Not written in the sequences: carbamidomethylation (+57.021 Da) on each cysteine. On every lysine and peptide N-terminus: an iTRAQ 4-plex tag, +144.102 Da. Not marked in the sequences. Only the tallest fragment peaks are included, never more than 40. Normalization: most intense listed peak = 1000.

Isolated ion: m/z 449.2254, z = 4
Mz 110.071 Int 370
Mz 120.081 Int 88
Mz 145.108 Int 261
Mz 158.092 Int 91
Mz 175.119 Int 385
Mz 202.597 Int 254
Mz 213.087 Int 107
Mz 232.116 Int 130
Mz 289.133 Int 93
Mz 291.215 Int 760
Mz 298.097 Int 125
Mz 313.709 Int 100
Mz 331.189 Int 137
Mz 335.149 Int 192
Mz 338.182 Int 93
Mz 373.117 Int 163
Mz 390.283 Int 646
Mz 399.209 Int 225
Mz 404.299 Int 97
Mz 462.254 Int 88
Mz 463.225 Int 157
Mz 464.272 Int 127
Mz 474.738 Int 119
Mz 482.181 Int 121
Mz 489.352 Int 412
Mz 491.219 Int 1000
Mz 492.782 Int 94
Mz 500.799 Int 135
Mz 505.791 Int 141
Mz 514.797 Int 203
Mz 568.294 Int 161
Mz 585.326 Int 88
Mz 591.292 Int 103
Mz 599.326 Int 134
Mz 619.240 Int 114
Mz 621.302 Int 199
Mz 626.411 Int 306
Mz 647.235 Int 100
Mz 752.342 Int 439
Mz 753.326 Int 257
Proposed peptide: WCPAPDCHHVVK - confident, 99%
Formula: C74[13C]6H120N22[15N]2O19S2 | Theoretical neutral mass: 1792.8745 Da | Explained intensity: 60% | Source protein: E3 ubiquitin-protein ligase ARIH1 (Arih1, Q9Z1K5) | Protein positions: 273-284 | Organism: Mus musculus | Order taken from the database: P3-A4, P5-D6, C7-H8
Peaks accounted for: 291.215 = y1; 390.283 = y2; 489.352 = y3; 626.411 = y4; 313.709 = y4 2+; 462.254 = y6 2+; 568.294 = y8 2+; 331.189 = b1; 491.219 = b2; 752.342 = b11 2+; 463.225 = a2; 213.087 = internal PD; 298.097 = internal CH; 373.117 = internal PDC; 647.235 = internal PDCHH; 110.071 = imm H; 145.108 = intact tag

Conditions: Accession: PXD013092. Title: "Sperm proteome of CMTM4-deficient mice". Taxon: Mus musculus. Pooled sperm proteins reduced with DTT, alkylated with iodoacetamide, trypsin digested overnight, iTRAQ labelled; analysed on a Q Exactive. Conditions of this sample: material: sperm; itraq mix: Cmtm4 knockout and wild type. Protease: trypsin. For these measurements the instrument was Q Exactive.